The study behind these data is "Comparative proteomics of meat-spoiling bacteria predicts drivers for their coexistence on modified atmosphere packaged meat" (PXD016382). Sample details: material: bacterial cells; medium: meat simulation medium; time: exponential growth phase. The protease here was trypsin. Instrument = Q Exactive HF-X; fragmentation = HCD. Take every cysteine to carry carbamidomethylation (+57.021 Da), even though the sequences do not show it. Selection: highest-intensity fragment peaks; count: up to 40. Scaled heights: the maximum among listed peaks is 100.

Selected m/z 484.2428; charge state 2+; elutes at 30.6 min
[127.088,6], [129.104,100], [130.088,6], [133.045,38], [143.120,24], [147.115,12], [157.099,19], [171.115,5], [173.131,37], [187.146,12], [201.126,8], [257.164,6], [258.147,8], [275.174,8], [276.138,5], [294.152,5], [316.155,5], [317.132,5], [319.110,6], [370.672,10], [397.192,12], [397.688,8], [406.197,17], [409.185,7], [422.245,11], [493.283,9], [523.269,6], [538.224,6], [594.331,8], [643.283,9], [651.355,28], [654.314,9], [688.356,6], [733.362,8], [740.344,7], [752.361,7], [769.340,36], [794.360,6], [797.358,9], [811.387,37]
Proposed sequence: GVCGTAFQK (confidence 0.99)
Mods: only the fixed ones | Mass error: +12.1 ppm | Matched intensity: 61% | Bonds covered: 7 of 8 | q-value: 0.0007 | Taxon: Carnobacterium maltaromaticum | Residues whose order the peaks leave open: G1-V2
Fragment matches: a(2) 129.10, C(cam) immonium 133.05, y(7) 811.39, y(6) 651.36, b(2) 157.10, y(7)(2+) 406.20, y(1) 147.12, y(7)-H2O(2+) 397.19, y(3) 422.25, y(4) 493.28, y(5) 594.33, y(2) 275.17, y(2)-NH3 258.15, y(7)-NH3(2+) 397.69, int(CGT) 319.11, y(2)-H2O 257.16, y(1)-NH3 130.09, y(7)-NH3 794.36, int(FQ) 276.14, b(3) 317.13